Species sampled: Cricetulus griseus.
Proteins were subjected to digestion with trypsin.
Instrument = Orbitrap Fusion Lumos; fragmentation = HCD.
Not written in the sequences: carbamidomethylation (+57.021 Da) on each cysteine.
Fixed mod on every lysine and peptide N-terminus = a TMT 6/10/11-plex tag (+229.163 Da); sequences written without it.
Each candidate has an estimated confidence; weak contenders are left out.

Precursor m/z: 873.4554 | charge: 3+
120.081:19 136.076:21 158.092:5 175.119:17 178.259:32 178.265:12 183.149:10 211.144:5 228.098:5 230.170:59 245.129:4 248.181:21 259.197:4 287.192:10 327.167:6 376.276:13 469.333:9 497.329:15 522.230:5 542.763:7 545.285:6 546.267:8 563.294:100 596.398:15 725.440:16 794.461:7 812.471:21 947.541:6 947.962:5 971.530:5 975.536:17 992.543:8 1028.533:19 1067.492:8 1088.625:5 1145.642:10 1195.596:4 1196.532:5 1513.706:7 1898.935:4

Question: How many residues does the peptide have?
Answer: The peptide is 21 residues long.

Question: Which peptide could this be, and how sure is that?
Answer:
1) GPIVESYIGFIESYRDPFGSR [99%]

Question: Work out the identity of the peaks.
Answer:
imm(F) 120.08
imm(Y) 136.08
y1-NH3 158.09
y1 175.12
PI-CO internal 183.15
PI internal 211.14
intact tag 230.17
PF internal 245.13
a1 259.20
b1 287.19
a3 469.33
b3 497.33
SYRD internal 522.23
y9++ 542.76
y5-H2O 545.29
y5-NH3 546.27
y5 563.29
b4 596.40
b5 725.44
b6-H2O 794.46
b6 812.47
a7 947.54
b7 975.54
b16++ 1028.53
y9-NH3 1067.49
b8 1088.63
b9 1145.64
y10-NH3 1196.53
y13-NH3 1513.71

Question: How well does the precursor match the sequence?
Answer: Computed m/z 873.4533, giving +2.5 ppm error.